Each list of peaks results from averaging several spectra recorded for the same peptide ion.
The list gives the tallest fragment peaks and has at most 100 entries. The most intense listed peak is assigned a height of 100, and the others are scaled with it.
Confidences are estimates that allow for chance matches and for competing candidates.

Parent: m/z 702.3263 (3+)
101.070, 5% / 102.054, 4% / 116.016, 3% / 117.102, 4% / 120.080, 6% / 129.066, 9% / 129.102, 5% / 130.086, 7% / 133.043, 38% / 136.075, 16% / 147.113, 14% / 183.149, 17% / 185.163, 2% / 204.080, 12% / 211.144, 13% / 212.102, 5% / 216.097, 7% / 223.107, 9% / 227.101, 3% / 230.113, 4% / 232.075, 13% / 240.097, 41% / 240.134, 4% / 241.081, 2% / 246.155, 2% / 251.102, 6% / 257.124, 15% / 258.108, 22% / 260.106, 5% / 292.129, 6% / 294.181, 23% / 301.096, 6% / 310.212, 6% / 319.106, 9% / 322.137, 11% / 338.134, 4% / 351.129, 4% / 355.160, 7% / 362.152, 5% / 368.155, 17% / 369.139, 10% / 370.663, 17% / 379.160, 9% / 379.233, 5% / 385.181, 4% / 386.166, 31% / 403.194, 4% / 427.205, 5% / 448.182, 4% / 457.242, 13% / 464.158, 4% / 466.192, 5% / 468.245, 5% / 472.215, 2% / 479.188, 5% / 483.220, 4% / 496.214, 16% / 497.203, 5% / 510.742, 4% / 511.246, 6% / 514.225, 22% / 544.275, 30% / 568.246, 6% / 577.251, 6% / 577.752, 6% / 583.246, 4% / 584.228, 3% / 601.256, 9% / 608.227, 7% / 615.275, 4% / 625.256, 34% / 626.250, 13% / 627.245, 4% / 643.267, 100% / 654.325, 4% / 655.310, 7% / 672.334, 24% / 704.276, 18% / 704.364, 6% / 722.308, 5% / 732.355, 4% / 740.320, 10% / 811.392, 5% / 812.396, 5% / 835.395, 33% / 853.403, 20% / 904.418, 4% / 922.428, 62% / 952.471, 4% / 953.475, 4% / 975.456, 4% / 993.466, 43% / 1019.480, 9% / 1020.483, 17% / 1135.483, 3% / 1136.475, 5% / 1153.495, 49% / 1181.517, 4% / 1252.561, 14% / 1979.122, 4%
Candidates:
1. (ac)-SQQQEPLVC(cam)ASYQSYFK: 99%
Mods: acetylation on the N-terminus and carbamidomethylation on C9 | Chemical formula: C93H137N23O31S | Matched intensity: 83% | Bond coverage: 15 of 16 | Species: Homo sapiens
Identified fragments:
mz,ion
147.113,y1
294.181,y2
457.242,y3
544.275,y4
672.334,y5
835.395,y6
922.428,y7
993.466,y8
1153.495,y9
577.251,y9^2
1252.561,y10
258.108,b2
386.166,b3
514.225,b4
643.267,b5
740.320,b6
853.403,b7
952.471,b8
129.102,y1-18
130.086,y1-17
654.325,y5-18
655.310,y5-17
904.418,y7-18
975.456,y8-18
1135.483,y9-18
1136.475,y9-17
568.246,y9-18^2
240.097,b2-18
241.081,b2-17
368.155,b3-18
369.139,b3-17
496.214,b4-18
497.203,b4-17
625.256,b5-18
722.308,b6-18
102.054,a1
230.113,a2
615.275,a5
183.149,internal PL-28
204.080,internal C(cam)A-28
211.144,internal PL
216.097,internal QS
223.107,internal SY-28
227.101,internal EP
232.075,internal C(cam)A
251.102,internal SY
257.124,internal QQ
260.106,internal VC(cam)
292.129,internal YQ
301.096,internal C(cam)AS-18
310.212,internal PLV
319.106,internal C(cam)AS
322.137,internal ASY
355.160,internal QEP
379.160,internal SYQ
385.181,internal QQQ
466.192,internal SYQS
468.245,internal QEPL
483.220,internal QQEP
101.070,imm(Q)
120.080,imm(F)
133.043,imm(C(cam))
136.075,imm(Y)
577.752,y9^2 iso1
626.250,b5-18 iso1
627.245,b5-18 iso2
953.475,b8 iso1

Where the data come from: Sample: Homo sapiens. Fragmentation by HCD.